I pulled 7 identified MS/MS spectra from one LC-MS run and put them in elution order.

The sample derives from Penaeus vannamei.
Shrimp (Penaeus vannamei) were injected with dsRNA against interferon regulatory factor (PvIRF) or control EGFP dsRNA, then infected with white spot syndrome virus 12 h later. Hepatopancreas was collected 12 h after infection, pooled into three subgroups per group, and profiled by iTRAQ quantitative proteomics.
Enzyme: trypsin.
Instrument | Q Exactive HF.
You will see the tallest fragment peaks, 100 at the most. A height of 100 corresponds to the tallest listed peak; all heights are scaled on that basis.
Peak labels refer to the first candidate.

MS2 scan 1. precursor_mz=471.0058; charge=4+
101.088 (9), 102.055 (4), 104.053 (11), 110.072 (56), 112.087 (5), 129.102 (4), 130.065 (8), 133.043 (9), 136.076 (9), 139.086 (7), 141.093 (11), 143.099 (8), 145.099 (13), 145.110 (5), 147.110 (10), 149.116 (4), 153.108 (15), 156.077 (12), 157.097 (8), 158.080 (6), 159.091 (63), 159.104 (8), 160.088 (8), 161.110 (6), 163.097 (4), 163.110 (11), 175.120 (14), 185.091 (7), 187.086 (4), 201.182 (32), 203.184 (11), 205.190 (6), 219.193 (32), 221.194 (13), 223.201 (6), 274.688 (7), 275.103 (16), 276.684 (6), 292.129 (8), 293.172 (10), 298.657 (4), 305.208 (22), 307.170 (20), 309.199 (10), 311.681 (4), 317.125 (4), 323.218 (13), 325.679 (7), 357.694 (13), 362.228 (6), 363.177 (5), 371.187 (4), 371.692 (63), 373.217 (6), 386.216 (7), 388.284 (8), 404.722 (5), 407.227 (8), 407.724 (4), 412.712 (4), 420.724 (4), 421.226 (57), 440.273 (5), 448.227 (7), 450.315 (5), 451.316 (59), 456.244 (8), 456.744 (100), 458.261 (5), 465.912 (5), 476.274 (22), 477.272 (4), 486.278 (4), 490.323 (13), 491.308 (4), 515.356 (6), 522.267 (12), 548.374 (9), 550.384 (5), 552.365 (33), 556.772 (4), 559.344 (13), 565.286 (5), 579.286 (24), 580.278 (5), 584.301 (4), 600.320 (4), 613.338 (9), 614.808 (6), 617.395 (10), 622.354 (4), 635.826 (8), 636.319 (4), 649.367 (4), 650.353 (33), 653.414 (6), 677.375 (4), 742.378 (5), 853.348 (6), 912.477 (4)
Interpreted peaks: 451.316 -> y1 +K[iTRAQ8plex], 552.365 -> y2 +T, 276.684 -> y2++, 653.414 -> y3 +T, 362.228 -> b1 +[iTRAQ8plex]-G, 476.274 -> b2 +N, 613.338 -> b3 +H, 307.170 -> b3++, 742.378 -> b4 +E, 371.692 -> b4++, 421.226 -> b5++ +V, 912.477 -> b6 +A, 456.744 -> b6++, 522.267 -> b7++ +M, 579.286 -> b8++ +N, 614.808 -> b9++ +A, 458.261 -> b2-H2O, 298.657 -> b3-NH3++, 363.177 -> b4-NH3++, 412.712 -> b5-NH3++, 448.227 -> b6-NH3++, 317.125 -> internal AMN, 102.055 -> immonium E, 104.053 -> immonium M, 110.072 -> immonium H
Possible peptides:
* [iTRAQ8plex]-GNHEVAMNATTK[iTRAQ8plex]: very high, 99%

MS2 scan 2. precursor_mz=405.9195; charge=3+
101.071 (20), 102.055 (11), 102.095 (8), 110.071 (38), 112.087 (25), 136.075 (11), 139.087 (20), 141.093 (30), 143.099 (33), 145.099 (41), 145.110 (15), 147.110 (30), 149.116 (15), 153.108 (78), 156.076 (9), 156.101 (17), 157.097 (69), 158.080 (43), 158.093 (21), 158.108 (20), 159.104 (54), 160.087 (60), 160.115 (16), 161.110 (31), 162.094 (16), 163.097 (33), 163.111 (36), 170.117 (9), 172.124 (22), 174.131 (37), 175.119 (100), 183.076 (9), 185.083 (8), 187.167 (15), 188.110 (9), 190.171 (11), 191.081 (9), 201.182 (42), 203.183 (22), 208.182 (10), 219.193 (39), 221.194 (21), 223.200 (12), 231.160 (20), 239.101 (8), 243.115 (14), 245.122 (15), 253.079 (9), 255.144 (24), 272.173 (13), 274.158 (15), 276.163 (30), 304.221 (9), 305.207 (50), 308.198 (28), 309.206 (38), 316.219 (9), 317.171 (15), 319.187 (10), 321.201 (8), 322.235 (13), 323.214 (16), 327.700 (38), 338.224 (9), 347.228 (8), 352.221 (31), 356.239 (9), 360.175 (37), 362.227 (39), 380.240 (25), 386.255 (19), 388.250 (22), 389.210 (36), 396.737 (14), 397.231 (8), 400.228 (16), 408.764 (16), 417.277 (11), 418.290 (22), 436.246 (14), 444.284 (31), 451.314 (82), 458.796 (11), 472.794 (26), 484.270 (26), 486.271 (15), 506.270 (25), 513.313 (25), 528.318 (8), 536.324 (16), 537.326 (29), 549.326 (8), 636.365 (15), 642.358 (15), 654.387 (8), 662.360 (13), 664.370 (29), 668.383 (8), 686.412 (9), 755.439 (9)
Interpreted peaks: 175.119 -> y1 +R, 272.173 -> y2 +P, 400.228 -> y3 +Q, 513.313 -> y4 +I, 642.358 -> y5 +E, 755.439 -> y6 +I, 231.160 -> b1++ +[iTRAQ8plex]-R, 352.221 -> b3++ +IE, 408.764 -> b4++ +I, 472.794 -> b5++ +Q, 158.093 -> y1-NH3, 255.144 -> y2-NH3, 686.412 -> b3-NH3, 101.071 -> immonium Q, 102.055 -> immonium E, 112.087 -> immonium R-NH3
Possible peptides:
* [iTRAQ8plex]-RIEIQPR: high, 90%

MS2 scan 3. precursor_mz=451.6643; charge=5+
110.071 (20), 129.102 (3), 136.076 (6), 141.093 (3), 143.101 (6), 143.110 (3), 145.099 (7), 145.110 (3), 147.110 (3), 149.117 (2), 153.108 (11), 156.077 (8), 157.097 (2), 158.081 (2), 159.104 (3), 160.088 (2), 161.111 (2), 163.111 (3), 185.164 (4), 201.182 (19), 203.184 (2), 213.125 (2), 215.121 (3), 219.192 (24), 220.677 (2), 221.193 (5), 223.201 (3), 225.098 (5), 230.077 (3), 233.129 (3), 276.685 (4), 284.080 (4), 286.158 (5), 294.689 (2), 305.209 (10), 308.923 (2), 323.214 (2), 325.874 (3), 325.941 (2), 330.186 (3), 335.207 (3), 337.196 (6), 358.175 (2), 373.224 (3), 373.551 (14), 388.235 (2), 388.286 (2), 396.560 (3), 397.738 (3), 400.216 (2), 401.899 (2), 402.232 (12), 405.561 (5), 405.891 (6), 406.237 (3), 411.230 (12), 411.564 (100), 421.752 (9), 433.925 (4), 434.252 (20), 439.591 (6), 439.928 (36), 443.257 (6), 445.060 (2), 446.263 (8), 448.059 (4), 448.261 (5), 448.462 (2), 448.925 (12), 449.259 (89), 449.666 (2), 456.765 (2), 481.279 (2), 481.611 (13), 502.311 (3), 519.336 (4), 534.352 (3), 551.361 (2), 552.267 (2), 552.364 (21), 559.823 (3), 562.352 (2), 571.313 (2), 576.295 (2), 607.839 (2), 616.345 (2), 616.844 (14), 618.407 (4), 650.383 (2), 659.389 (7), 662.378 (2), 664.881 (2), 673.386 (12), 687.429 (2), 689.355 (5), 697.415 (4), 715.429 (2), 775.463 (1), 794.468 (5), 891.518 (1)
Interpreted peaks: 552.364 -> y2 +TK[iTRAQ8plex], 276.685 -> y2++, 715.429 -> y3 +Y, 434.252 -> b1 +[iTRAQ8plex]-E, 571.313 -> b2 +H, 286.158 -> b2++, 502.311 -> b3++ +K[iTRAQ8plex], 335.207 -> b3+++, 559.823 -> b4++ +D, 373.551 -> b4+++, 616.844 -> b5++ +N, 411.564 -> b5+++, 673.386 -> b6++ +L, 449.259 -> b6+++, 481.611 -> b7+++ +P, 534.352 -> y2-H2O, 697.415 -> y3-H2O, 794.468 -> y4-H2O, 397.738 -> y4-H2O++, 891.518 -> y5-H2O, 446.263 -> y5-H2O++, 607.839 -> b5-H2O++, 448.059 -> p-H2O^5, 448.261 -> p-NH3^5, 230.077 -> internal DN, 358.175 -> internal PPY, 662.378 -> internal K[iTRAQ8plex]DN, 775.463 -> internal K[iTRAQ8plex]DNL, 110.071 -> immonium H, 136.076 -> immonium Y, 305.209 -> cleaved tag, 448.462 -> p-NH3^5 isotope
Possible peptides:
* [iTRAQ8plex]-EHK[iTRAQ8plex]DNLPPYTK[iTRAQ8plex]: very high, 99%

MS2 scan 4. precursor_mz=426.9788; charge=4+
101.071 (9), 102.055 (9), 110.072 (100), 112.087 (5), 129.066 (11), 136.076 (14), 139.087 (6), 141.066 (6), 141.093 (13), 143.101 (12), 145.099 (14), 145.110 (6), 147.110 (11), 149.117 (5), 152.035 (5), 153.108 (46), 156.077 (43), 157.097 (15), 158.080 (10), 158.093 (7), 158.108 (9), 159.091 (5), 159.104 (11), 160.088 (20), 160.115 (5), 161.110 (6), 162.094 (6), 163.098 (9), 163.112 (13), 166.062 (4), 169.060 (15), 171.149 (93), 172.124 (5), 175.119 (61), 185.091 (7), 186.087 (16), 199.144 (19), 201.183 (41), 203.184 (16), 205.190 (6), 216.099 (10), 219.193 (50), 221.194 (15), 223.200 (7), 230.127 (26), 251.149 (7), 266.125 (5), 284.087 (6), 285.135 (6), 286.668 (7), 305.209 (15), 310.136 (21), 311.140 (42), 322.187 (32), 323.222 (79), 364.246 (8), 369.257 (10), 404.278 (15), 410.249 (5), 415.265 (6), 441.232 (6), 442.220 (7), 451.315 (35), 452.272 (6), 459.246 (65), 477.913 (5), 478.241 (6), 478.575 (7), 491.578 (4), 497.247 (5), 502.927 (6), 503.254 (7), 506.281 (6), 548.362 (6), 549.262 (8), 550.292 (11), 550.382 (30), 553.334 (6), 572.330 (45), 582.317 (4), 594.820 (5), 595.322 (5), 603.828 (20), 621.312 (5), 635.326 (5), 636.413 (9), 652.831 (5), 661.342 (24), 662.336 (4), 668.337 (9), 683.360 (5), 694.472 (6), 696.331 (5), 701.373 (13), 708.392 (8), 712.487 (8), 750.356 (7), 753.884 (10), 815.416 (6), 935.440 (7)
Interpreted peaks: 175.119 -> y1 +R, 322.187 -> y2 +F, 459.246 -> y3 +H, 230.127 -> y3++, 572.330 -> y4 +I, 286.668 -> y4++, 701.373 -> y5 +E, 815.416 -> y6 +N, 404.278 -> b1 +[iTRAQ8plex]-V, 158.093 -> y1-NH3, 441.232 -> y3-H2O, 442.220 -> y3-NH3, 683.360 -> y5-H2O, 101.071 -> immonium Q, 102.055 -> immonium E, 110.072 -> immonium H, 112.087 -> immonium R-NH3
Possible peptides:
* [iTRAQ8plex]-VVGQDSNEIHFR: very high, 99%

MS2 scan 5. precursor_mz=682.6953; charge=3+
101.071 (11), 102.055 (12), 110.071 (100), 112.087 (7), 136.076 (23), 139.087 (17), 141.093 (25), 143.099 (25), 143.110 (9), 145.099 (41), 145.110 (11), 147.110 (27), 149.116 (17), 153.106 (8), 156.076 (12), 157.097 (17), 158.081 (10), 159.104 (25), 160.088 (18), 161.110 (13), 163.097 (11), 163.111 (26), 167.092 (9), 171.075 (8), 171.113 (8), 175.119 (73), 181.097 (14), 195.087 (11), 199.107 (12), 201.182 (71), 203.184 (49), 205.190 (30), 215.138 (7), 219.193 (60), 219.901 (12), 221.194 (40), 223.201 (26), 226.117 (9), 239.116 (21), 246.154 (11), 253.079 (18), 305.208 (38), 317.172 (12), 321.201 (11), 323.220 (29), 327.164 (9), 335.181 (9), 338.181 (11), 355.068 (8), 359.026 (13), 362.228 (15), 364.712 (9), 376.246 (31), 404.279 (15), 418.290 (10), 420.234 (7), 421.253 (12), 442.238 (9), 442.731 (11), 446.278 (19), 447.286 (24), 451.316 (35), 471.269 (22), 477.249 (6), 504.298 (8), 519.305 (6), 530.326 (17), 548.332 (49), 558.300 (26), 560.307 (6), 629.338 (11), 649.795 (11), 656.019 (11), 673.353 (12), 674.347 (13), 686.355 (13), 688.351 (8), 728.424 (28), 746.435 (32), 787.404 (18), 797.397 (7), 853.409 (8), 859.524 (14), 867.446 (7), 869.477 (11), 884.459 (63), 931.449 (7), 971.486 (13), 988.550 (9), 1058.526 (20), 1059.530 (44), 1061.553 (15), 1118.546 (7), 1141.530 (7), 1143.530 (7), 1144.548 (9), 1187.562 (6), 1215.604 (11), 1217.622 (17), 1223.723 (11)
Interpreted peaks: 175.119 -> y1 +R, 471.269 -> y4 +PAQ, 558.300 -> y5 +S, 686.355 -> y6 +Q, 787.404 -> y7 +T, 884.459 -> y8 +P, 442.731 -> y8++, 971.486 -> y9 +S, 1058.526 -> y10 +S, 1187.562 -> y11 +E, 376.246 -> b1 +[iTRAQ8plex]-A, 447.286 -> b2 +A, 548.332 -> b3 +T, 746.435 -> b5 +PT, 859.524 -> b6 +L, 988.550 -> b7 +E, 867.446 -> y8-NH3, 477.249 -> y9-H2O++, 530.326 -> b3-H2O, 728.424 -> b5-H2O, 327.164 -> internal PTQ, 101.071 -> immonium Q, 102.055 -> immonium E, 112.087 -> immonium R-NH3
Possible peptides:
* [iTRAQ8plex]-AATPTLESSPTQSPAQR: very high, 99%

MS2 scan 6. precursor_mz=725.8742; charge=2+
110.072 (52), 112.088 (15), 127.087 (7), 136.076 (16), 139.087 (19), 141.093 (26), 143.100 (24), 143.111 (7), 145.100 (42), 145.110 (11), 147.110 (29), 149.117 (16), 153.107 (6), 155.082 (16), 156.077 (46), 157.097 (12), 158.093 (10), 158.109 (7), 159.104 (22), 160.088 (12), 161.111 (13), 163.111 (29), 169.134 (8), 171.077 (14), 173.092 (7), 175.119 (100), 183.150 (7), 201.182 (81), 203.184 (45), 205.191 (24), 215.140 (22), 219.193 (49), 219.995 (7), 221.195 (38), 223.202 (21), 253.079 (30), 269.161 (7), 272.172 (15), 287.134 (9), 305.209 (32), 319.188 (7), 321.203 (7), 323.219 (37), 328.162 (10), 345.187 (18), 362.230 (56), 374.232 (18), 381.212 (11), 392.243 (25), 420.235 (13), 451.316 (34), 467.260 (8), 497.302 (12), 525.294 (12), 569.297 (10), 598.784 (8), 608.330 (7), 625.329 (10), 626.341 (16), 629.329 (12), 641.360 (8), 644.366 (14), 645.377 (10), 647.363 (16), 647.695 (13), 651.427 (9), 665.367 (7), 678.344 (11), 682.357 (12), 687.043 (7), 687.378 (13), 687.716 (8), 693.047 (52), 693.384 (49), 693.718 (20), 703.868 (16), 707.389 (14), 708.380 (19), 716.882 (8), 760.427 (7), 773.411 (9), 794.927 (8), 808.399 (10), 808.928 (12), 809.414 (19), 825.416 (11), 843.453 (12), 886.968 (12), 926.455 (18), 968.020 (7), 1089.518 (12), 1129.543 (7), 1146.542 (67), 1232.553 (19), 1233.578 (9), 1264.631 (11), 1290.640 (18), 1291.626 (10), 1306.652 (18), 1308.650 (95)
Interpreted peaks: 175.119 -> y1 +R, 678.344 -> y6, 825.416 -> y7 +F, 926.455 -> y8 +T, 1089.518 -> y9 +Y, 362.230 -> b1 +[iTRAQ8plex]-G, 525.294 -> b2 +Y, 626.341 -> b3 +T, 773.411 -> b4 +F, 158.093 -> y1-NH3, 287.134 -> y2-NH3, 808.399 -> y7-NH3, 608.330 -> b3-H2O, 497.302 -> a2, 716.882 -> p-H2O++, 112.088 -> immonium R-NH3, 136.076 -> immonium Y
Possible peptides:
* [iTRAQ8plex]-GYTFTTTAER: very high, 99%

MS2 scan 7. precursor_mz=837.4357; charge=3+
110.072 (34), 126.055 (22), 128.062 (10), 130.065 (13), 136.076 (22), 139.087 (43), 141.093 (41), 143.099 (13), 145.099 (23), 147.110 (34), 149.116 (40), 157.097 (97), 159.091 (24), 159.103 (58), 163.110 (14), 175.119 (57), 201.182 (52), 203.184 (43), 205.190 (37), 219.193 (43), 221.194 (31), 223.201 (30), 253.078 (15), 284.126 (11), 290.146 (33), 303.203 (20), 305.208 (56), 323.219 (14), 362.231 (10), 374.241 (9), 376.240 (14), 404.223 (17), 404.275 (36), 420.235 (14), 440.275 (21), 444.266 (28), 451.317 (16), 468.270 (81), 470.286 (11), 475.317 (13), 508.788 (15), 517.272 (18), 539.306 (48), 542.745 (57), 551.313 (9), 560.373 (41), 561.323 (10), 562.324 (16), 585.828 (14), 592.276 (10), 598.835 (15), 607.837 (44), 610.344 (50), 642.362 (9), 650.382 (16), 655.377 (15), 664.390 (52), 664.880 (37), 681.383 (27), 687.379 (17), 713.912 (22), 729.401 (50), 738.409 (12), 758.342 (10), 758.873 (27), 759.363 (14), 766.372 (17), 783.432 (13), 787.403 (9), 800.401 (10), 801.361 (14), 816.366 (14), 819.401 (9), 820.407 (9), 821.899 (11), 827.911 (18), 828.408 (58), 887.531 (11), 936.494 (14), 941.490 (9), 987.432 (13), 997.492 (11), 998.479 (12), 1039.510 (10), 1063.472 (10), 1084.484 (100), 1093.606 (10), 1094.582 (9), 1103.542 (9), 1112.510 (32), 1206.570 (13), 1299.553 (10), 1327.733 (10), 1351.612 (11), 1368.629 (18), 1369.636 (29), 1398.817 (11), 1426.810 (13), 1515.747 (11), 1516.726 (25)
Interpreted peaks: 175.119 -> y1 +R, 404.223 -> y4 +GTA, 801.361 -> y7 +HME, 987.432 -> y9 +GE, 1084.484 -> y10 +P, 542.745 -> y10++, 592.276 -> y11++ +V, 887.531 -> b5, 444.266 -> b5++, 508.788 -> b6++ +E, 607.837 -> b8++ +PT, 1327.733 -> b9 +L, 1426.810 -> b10 +V, 713.912 -> b10++, 598.835 -> b8-H2O++, 655.377 -> b9-H2O++, 1398.817 -> a10, 284.126 -> internal PGE, 110.072 -> immonium H
Possible peptides:
* [iTRAQ8plex]-TLRPDEPTLVPGEHMEGTAR: high, 90%